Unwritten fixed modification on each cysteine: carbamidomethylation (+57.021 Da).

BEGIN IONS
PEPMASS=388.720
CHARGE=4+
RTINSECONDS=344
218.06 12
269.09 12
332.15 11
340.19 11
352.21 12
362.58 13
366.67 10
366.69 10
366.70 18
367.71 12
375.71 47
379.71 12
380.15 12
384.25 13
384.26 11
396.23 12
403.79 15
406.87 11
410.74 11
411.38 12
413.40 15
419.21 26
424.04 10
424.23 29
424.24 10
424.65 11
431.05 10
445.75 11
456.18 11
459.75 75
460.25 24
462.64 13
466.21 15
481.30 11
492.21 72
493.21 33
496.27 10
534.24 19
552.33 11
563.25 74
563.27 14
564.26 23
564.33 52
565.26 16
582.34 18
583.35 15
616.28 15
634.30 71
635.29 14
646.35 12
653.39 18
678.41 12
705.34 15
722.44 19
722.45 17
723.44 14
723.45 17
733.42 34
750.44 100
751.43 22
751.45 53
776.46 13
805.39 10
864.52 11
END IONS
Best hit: KVRPTPAPAAASTER
Estimated confidence: 99%
Formula: C66H114N22O21
Monoisotopic mass: 1550.8529 Da
Intensity explained: 44%
Bonds covered: 9 of 14
Interpreted peaks: 340.19 (b_6++); 375.71 (b_7++); 384.25 (b_3); 424.23 (b_8++); 459.75 (b_9++); 481.30 (b_4); 492.21 (y_4); 493.21 (y_4 isotope); 563.25 (y_5); 582.34 (b_5); 634.30 (y_6); 635.29 (y_6 isotope); 705.34 (y_7); 750.44 (b_7); 751.43 (b_7 isotope)

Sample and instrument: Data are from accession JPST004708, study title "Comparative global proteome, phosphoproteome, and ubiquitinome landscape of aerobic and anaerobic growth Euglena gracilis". Taxon: Euglena gracilis. Recorded for this sample: strain: NIES-48; material: cells; treatment: anaerobic (sealed, dark, no shaking, 2 days); medium: nitrogen-free modified Cramer-Myers medium pH 3.5; extract: K-epsilon-GG ubiquitin remnant peptide enrichment; method: timsTOF HT, 60 min gradient, DDA. The enzyme used for digestion was trypsin. Low-resolution MS/MS; allow 0.5 m/z on fragment masses.